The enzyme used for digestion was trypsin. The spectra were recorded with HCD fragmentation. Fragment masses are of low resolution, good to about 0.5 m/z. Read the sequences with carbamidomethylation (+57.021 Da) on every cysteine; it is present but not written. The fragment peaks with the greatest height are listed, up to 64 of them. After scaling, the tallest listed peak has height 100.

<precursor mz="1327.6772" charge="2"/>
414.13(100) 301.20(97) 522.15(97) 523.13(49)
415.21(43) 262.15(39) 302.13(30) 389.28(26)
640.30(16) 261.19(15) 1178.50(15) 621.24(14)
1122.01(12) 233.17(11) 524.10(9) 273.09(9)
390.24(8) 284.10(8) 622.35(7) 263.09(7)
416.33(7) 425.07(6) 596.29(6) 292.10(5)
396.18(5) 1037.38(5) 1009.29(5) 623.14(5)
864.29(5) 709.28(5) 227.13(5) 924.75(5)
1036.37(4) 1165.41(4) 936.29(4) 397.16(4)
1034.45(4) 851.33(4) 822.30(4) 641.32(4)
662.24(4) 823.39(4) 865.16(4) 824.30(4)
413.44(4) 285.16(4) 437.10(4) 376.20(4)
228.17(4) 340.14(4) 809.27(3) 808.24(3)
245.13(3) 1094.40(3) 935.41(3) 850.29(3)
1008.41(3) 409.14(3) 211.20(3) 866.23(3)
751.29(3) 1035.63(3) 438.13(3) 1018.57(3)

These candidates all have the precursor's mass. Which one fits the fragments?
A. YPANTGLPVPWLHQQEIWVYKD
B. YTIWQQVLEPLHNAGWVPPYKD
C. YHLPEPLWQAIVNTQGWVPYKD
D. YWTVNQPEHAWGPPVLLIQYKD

Best fit: C

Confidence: 99%
Assignments: 262.15 [y2], 425.07 [y3], 522.15 [y4], 621.24 [y5], 864.29 [y7], 301.20 [b2], 414.13 [b3], 640.30 [b5], 850.29 [b7], 1036.37 [b8], 245.13 [y2-NH3], 284.10 [b2-NH3], 396.18 [b3-H2O], 1018.57 [b8-H2O], 273.09 [a2], 709.28 [a6], 822.30 [a7], 641.32 [b5 isotope]